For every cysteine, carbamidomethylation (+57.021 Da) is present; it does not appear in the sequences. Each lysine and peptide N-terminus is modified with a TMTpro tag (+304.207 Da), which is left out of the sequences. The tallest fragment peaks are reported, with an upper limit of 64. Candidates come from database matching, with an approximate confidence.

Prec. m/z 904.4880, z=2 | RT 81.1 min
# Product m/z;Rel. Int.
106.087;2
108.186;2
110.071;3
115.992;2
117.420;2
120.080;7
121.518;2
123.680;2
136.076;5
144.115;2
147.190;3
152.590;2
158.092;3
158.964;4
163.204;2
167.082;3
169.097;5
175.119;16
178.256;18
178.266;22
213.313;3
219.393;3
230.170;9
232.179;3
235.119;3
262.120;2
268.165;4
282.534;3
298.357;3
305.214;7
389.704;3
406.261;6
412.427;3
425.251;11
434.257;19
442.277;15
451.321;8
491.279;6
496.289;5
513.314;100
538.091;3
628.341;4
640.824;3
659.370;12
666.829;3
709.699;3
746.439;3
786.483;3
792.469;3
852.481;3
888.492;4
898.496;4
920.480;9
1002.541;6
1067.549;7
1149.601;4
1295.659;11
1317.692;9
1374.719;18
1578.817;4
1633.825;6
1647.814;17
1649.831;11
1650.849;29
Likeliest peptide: EGPAFNFLDAPAVR
Estimated confidence: very high, 99%
Mods: only the fixed ones; Chemical formula: C77[13C]7H127N19[15N]2O23; Calculated mass: 1806.9589 Da; Precursor error: +1.4 ppm; Matched intensity: 58%; Protein's organism: Mus musculus
Labelled peaks: 120.08 = imm. F; 158.09 = y1-NH3; 169.10 = int PA; 175.12 = y1; 262.12 = int FN; 268.17 = int PAV; 305.21 = cleaved tag; 406.26 = a1; 425.25 = y4-NH3; 434.26 = b1; 442.28 = y4; 491.28 = b2; 496.29 = y5-NH3; 513.31 = y5; 628.34 = y6; 659.37 = b4; 888.49 = y8; 920.48 = b6; 1002.54 = y9; 1067.55 = b7; 1149.60 = y10; 1295.66 = b9; 1317.69 = y12; 1374.72 = y13

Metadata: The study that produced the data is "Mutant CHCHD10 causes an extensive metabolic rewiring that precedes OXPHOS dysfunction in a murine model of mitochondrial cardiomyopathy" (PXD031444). Taxon: Mus musculus. Sample conditions: material: heart. Proteolysis: trypsin. The peptide ions were fragmented by HCD; the mass spectrometer was Orbitrap Fusion Lumos.